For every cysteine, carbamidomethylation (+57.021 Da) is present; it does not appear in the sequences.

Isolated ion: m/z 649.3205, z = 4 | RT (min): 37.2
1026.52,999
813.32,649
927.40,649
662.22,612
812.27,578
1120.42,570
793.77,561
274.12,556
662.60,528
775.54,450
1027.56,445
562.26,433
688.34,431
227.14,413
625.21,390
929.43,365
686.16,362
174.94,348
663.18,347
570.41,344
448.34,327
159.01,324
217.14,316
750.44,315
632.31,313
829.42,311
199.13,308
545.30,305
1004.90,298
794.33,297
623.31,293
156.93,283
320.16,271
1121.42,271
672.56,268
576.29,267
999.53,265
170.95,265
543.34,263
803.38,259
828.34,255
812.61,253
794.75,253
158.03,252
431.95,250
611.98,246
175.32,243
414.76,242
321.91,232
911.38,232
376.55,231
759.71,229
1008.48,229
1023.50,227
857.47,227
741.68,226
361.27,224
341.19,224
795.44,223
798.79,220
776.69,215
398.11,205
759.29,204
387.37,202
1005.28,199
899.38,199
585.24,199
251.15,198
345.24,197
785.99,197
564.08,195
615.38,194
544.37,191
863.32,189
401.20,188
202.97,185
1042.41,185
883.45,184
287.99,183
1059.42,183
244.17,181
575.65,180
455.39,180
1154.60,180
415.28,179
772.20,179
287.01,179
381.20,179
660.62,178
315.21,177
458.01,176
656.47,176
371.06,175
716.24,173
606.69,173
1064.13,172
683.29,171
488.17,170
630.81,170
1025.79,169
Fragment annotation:
y1	174.94
y2	274.12
y3	361.27
y4	448.34
y5	562.26
y7	812.27
y8	911.38
y9	1008.48
y21+++	813.32
b3	341.19
b6	828.34
b6++	414.76
b7	927.40
b8	1026.52
b9	1154.60
b11++	686.16
b12++	750.44
b13++	793.77
b5-NH3	625.21
a7	899.38
imm(W)	159.01
b8 isotope	1027.56
Top candidate: RPSDWWVVKSEESPVYSNSSVR
How sure: 99%
Alternative assignments: none in contention
Mods: none | Formula: C115H172N32O37 | Share of listed intensity explained: 31% | Cleavages seen: 16 of 21 | From protein: Centromere protein C (CENPC, Q03188) | Position in protein: 526-547 | Neutral mass: 2593.253 Da

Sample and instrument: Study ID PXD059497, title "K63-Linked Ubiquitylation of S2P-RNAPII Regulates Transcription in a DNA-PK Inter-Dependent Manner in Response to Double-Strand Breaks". Source species: Homo sapiens. Sample details: strain: U2OS; material: cell lysate immunoprecipitate; treatment: neocarzinostatin; time: 2 h; antibody: control IgG; extract: immunoprecipitation, on-bead digestion. The sample was digested using trypsin. MS2 spectra: HCD, acquired on Orbitrap Fusion Lumos. Expect fragment mass errors of up to 0.5 m/z.